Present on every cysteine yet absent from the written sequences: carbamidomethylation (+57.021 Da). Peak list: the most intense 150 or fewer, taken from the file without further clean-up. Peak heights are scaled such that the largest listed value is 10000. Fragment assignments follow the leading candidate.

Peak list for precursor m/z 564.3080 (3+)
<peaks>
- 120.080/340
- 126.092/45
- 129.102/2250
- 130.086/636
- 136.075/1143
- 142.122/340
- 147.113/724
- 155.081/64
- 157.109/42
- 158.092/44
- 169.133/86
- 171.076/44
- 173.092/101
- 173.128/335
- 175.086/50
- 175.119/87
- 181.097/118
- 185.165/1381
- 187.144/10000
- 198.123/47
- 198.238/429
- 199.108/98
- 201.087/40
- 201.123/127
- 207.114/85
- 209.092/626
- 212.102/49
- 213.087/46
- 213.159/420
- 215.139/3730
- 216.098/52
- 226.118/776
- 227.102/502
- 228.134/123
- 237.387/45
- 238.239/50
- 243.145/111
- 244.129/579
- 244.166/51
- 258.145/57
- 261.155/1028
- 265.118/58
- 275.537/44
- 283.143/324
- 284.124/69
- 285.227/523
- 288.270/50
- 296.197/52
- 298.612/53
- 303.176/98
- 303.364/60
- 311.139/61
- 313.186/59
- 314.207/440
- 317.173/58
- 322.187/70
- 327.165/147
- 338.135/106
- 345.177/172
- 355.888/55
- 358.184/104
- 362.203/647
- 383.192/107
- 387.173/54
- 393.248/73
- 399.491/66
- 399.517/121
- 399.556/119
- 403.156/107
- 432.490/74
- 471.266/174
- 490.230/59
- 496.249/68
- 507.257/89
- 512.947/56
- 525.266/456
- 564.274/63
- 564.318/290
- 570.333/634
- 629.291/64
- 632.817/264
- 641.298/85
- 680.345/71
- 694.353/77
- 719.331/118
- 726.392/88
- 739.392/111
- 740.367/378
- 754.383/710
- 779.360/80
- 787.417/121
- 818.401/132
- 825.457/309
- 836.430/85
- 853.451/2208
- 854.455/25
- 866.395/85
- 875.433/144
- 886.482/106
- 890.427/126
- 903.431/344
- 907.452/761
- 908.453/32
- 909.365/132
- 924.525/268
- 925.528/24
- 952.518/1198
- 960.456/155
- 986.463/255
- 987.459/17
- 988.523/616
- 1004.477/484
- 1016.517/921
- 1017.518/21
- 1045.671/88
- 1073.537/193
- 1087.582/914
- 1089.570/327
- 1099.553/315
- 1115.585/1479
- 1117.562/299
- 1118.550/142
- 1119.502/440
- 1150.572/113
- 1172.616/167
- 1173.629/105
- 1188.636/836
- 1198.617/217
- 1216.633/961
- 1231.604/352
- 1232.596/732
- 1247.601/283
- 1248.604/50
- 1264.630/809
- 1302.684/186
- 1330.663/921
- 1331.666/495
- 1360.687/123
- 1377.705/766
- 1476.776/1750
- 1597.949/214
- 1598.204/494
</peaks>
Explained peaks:
y1 147.113
y2 261.155
y3 362.203
y4 525.266
y8 907.452
y11 1264.630
y11^2+ 632.817
y12 1377.705
y13 1476.776
b2 215.139
b3 314.207
y1-H2O 129.102
y1-NH3 130.086
y2-H2O 243.145
y2-NH3 244.129
y3-NH3 345.177
y3-NH3^2+ 173.092
y4-H2O 507.257
y8-NH3 890.427
y11-NH3 1247.601
y12-NH3 1360.687
b3-H2O 296.197
a2 187.144
internal PG 155.081
internal LV-CO 185.165
internal LV 213.159
internal TN 216.098
internal IN 228.134
internal YT 265.118
internal PGE 284.124
internal NSR 358.184
internal PGEV 383.192
internal INSR 471.266
imm Y 136.075
y8 M+1 908.453
y11-NH3 M+1 1248.604
Top candidate: TLVINSRPGEVYTNK (99%)
Modifications: none
Precursor mass error: -1.7 ppm
Intensity explained: 52%
Bond coverage: 8 of 14
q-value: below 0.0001
Protein match: Putative hsp40, subfamily A, members 1,2,4 (G4V805)
Position in protein: 284-298
Residues whose order the peaks leave open: T1-L2, N5-R7, P8-V11

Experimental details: Source species: Schistosoma mansoni. Sample details: material: esophageal fragment of adult worm; time: adult, 45 days after mouse infection. Enzyme used for proteolysis: trypsin. Instrument: Q Exactive HF.